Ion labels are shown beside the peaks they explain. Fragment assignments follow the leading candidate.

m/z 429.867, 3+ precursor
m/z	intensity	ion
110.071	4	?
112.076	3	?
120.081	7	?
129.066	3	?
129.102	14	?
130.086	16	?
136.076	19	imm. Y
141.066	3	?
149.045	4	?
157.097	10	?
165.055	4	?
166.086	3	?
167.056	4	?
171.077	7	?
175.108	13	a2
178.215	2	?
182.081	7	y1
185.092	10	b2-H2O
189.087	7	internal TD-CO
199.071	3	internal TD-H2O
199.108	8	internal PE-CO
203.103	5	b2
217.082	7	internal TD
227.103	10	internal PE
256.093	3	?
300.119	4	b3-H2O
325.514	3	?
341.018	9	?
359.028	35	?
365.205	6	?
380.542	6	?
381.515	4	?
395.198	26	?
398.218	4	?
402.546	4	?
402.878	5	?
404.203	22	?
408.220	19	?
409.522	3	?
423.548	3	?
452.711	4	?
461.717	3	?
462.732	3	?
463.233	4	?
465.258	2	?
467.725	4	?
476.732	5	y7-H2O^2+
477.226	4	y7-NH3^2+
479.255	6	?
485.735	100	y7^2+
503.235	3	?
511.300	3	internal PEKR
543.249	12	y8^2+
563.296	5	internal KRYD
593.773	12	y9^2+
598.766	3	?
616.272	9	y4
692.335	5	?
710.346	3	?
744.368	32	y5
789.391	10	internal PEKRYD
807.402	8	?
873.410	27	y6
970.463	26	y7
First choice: TTDPEKRYDY (secure, 99%)
Mods: none; Elemental formula: C56H82N14O21; Calculated mass: 1286.5779 Da; Matched intensity: 54%; Cleavages seen: 7 of 9; Source protein: Plasminogen (PLG, P00747); Taxon: Homo sapiens

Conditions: Derived from Homo sapiens. Sample conditions: extract: HLA-I bound peptides (immunoprecipitation). The peptides were not produced by a protease digestion step. Spectra were acquired by HCD fragmentation; the instrument was Orbitrap Fusion Lumos.